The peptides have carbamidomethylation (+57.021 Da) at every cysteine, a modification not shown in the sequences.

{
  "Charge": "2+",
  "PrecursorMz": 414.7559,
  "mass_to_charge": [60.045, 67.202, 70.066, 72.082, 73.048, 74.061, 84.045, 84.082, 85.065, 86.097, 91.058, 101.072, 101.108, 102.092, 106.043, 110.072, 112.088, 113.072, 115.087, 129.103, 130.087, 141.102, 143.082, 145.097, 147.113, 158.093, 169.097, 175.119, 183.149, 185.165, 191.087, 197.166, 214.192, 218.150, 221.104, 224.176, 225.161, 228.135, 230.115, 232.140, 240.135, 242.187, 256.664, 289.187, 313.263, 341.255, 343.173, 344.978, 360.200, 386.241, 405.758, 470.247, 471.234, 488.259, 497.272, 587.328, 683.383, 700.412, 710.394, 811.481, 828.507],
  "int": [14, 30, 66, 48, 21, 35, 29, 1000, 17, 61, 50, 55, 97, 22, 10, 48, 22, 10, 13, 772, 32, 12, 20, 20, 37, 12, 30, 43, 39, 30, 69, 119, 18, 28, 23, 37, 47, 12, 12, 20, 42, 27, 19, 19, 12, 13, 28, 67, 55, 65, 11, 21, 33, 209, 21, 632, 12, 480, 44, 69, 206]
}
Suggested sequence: KLVQQGR (confidence 0.99)
Modified residues: none
Molecular formula: C35H65N13O10
Calculated monoisotopic mass: 827.4977 Da
Matched intensity: 62%
Measured neutral mass: 827.497 Da
Annotated peaks: imm(V) 72.082 | imm(Q-NH3) 84.045 | imm(K-NH3) 84.082 | imm(L/I) 86.097 | imm(Q) 101.072 | a1 101.108 | imm(R-NH3) 112.088 | y1-NH3 158.093 | y1 175.119 | a2 214.192 | b2-H2O 224.176 | b2-NH3 225.161 | y2 232.140 | b2 242.187 | a3 313.263 | b3 341.255 | y3-NH3 343.173 | y3 360.200 | y4-H2O 470.247 | y4-NH3 471.234 | y4 488.259 | y5 587.328 | y6-NH3 683.383 | y6 700.412 | precursor 828.507

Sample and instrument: organism=Streptomyces rimosus subsp. rimosus. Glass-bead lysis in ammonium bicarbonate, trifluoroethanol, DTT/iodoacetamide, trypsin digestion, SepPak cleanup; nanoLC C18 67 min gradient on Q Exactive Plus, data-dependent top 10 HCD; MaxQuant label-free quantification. The sample: material: cells. The proteins had been digested by trypsin. Peaks come from MaxQuant's processed lists, in which most multiply charged fragments are given as 1+.